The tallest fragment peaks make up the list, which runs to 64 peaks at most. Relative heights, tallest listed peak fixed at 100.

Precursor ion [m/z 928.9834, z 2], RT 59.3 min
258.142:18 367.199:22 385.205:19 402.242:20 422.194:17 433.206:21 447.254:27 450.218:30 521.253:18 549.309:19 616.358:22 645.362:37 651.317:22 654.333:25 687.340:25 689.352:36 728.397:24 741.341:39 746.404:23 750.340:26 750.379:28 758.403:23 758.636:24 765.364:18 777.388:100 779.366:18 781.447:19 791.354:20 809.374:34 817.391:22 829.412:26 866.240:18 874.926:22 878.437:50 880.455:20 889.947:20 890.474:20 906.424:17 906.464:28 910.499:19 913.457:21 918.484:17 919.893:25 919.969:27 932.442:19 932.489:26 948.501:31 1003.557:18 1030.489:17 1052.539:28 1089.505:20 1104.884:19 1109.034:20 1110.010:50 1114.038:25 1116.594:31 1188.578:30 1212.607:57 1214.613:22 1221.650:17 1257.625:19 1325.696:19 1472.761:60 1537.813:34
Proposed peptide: EGVVFLTYNSLIASSEK, strong
Mass error: -2.4 ppm
Matched intensity: 24%
Backbone bonds with an ion: 7 of 16
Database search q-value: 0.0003
Observed mass: 1855.952 Da
Order taken from the database: E1-V4, N9-I12, S14-K17
Interpreted peaks: 450.218 [y4] | 521.253 [y5] | 948.501 [y9] | 1212.607 [y11] | 1325.696 [y12] | 1472.761 [y13] | 385.205 [b4] | 645.362 [b6] | 746.404 [b7] | 654.333 [y12-18^2+] | 367.199 [b4-18] | 728.397 [b7-18] | 258.142 [a3] | 919.969 [precursor-18^2+]

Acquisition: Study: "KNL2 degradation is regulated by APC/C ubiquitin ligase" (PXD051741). The sample was sourced from Arabidopsis thaliana. The sample: extract: IgG bead affinity purification, in-gel tryptic digest. Cleaved with trypsin. Note that the instrument was maXis.